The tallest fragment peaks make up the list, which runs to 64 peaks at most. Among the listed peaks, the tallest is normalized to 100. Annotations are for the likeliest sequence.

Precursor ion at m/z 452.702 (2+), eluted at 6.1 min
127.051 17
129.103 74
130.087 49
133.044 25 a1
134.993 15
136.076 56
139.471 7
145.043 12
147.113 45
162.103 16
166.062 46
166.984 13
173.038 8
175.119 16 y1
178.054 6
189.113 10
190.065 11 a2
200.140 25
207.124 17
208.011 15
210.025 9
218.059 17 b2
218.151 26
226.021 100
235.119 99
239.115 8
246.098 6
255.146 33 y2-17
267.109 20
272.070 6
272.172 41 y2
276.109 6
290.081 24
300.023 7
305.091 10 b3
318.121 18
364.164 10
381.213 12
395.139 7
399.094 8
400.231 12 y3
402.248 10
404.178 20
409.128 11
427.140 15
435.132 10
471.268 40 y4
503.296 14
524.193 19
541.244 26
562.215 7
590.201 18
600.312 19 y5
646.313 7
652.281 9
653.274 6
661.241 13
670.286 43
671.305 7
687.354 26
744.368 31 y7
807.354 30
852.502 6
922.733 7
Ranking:
  C[+57.0215]GSEAQPR [confident, 99%]
Theoretical neutral mass: 903.3869 Da
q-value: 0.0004
Precursor neutral mass: 903.389 Da
Order not shown by the fragments: none

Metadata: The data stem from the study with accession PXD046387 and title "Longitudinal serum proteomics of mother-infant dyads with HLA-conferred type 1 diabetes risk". This sample is of Homo sapiens origin. Experimental condition: material: serum; clinical group: HLA-conferred type 1 diabetes risk; time: time of delivery. Enzyme used for proteolysis: trypsin. The mass spectrometer used was Q Exactive HF, with HCD as the fragmentation method.